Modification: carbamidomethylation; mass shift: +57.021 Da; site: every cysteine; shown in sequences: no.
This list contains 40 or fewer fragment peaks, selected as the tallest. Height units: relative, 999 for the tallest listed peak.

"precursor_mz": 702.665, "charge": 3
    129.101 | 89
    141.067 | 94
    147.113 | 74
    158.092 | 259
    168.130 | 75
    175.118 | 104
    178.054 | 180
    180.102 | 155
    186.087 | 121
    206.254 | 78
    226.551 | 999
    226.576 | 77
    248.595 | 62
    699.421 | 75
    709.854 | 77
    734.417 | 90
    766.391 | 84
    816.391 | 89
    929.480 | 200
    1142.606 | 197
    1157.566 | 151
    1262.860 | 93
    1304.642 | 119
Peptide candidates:
* NAEEMLNFTSGEEKHLEK (prob. 90%)
Modifications: none; Molecular formula: C89H140N24O33S; Theoretical neutral mass: 2104.9735 Da; Bond coverage: 6 of 17; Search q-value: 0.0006; Observed mass: 2104.973 Da; Residues the ladder does not order: N1-A2, E3-M5, T9-E17
Peak identities:
    129.101 | 89 y1-18
    141.067 | 94 none
    147.113 | 74 y1
    158.092 | 259 a2
    168.130 | 75 none
    175.118 | 104 none
    178.054 | 180 none
    180.102 | 155 none
    186.087 | 121 b2
    206.254 | 78 none
    226.551 | 999 none
    226.576 | 77 none
    248.595 | 62 none
    699.421 | 75 none
    709.854 | 77 y12^2+
    734.417 | 90 none
    766.391 | 84 y13^2+
    816.391 | 89 none
    929.480 | 200 none
    1142.606 | 197 none
    1157.566 | 151 y10
    1262.860 | 93 none
    1304.642 | 119 y11

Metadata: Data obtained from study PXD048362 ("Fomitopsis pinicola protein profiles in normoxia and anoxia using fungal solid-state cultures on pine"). Species: Fomitopsis pinicola. The digestion used trypsin. Measurements were performed with Orbitrap Exploris 480 as the instrument.